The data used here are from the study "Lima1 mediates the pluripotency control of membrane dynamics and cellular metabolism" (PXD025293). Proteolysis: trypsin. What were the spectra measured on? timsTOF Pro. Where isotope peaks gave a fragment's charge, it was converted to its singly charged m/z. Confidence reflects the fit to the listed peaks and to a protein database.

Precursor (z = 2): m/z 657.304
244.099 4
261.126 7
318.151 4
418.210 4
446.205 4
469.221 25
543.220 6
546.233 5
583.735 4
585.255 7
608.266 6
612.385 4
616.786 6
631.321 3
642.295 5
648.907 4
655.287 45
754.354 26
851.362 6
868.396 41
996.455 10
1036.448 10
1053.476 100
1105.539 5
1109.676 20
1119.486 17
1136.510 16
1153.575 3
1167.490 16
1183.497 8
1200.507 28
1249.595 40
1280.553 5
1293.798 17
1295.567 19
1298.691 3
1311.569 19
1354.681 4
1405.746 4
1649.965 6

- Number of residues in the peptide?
  A total of 11 residues.

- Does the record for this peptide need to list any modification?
  Yes, oxidation on M2.

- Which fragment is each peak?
  b2+	261.126
b3+	318.151
a4+	418.210
b4+	446.205
y3+	469.221
b5-NH3+	543.220
b6-NH3+	642.295
y5+	655.287
y6+	754.354
y7-NH3+	851.362
y7+	868.396
y8+	996.455
y9-NH3+	1036.448
y9+	1053.476
y10-CH4SO+	1136.510
y10+	1200.507

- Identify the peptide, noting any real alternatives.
  IM[Oxidation]GQNVADYMR
Confidence: high, 99%
Other candidates: -

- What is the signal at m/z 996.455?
  m/z 996.455 is y8+: the last 8 residues (QNVADYMR), charge 1+.

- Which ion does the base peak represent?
  The peak at m/z 1053.476 belongs to y9+, i.e. the last 9 residues (GQNVADYMR), charge 1+.

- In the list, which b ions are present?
  b2, b3 and b4.